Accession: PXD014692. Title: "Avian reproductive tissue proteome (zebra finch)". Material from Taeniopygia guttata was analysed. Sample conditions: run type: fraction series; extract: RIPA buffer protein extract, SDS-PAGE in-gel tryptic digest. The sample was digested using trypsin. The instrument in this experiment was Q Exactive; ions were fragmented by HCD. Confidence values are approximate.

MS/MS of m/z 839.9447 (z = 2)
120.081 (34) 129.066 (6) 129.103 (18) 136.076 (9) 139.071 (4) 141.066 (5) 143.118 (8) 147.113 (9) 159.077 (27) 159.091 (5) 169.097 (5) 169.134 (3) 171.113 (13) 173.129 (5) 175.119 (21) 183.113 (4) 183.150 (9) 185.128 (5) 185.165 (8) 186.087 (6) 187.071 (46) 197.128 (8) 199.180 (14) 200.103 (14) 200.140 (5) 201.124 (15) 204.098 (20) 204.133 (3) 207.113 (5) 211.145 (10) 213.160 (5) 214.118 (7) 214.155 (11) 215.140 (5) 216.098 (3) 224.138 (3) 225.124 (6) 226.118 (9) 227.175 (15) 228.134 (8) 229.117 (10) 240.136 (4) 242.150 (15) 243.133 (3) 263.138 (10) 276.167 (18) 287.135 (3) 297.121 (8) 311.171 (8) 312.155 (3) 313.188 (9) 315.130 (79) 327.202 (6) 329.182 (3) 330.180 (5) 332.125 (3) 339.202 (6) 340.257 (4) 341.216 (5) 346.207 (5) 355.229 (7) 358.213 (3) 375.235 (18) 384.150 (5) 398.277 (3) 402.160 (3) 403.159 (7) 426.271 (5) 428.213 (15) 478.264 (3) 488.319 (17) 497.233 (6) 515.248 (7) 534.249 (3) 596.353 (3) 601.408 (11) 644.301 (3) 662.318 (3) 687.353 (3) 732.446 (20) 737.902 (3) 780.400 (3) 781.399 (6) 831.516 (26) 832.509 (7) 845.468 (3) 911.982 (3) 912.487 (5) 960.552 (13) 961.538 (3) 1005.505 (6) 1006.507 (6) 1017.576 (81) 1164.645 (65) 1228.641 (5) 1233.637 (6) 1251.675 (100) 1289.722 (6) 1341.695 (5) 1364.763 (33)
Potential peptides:
1) DAQLSFGEVMLLVTR | 0.99
Mods: none; Theoretical neutral mass: 1677.8760 Da; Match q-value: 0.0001; From protein: S100 calcium binding protein A12 (A0A674G7Z6); Protein's organism: Taeniopygia guttata; Order taken from the database: D1-A2
Peak labels:
m/z 175.119: y1
m/z 276.167: y2
m/z 375.235: y3
m/z 488.319: y4
m/z 601.408: y5
m/z 732.446: y6
m/z 831.516: y7
m/z 960.552: y8
m/z 1017.576: y9
m/z 1164.645: y10
m/z 1251.675: y11
m/z 1364.763: y12
m/z 187.071: b2
m/z 315.130: b3
m/z 428.213: b4
m/z 515.248: b5
m/z 662.318: b6
m/z 358.213: y3-NH3
m/z 737.902: y13-H2O^2
m/z 297.121: b3-H2O
m/z 497.233: b5-H2O
m/z 644.301: b6-H2O
m/z 159.077: a2
m/z 287.135: a3
m/z 173.129: int. LS-CO
m/z 183.113: int. LS-H2O
m/z 185.165: int. LV-CO
m/z 199.180: int. LL-CO
m/z 200.103: int. AQ
m/z 201.124: int. LS
m/z 213.160: int. LV
m/z 214.155: int. QL-CO
m/z 227.175: int. LL
m/z 229.117: int. EV
m/z 242.150: int. QL
m/z 311.171: int. QLS-H2O
m/z 313.188: int. AQL
m/z 329.182: int. QLS
m/z 120.081: Imm-F